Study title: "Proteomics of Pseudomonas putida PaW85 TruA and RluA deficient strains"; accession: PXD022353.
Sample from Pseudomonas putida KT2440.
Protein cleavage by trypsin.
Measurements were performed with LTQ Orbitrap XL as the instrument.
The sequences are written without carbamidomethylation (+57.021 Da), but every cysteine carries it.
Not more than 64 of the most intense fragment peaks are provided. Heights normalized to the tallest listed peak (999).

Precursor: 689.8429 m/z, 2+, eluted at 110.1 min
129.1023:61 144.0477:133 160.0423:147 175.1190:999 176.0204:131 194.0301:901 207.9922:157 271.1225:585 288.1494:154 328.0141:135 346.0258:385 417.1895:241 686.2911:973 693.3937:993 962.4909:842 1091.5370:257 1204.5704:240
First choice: MREPGDYLIER
Confidence in the match: 90%
Modified residues: none; Calculated monoisotopic mass: 1377.6711 Da; Explained intensity: 72%; Backbone bonds with an ion: 4 of 10; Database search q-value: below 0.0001; From protein: Ferredoxin--NADP reductase (fpr-I, Q88MD5); Taxon: Pseudomonas putida
Ion assignments: 175.1190 [y1]; 693.3937 [y5]; 686.2911 [b6]; 962.4909 [y8]; 271.1225 [b2-NH3]; 1091.5370 [y9]; 417.1895 [b3]; 1204.5704 [b10]; 288.1494 [b2]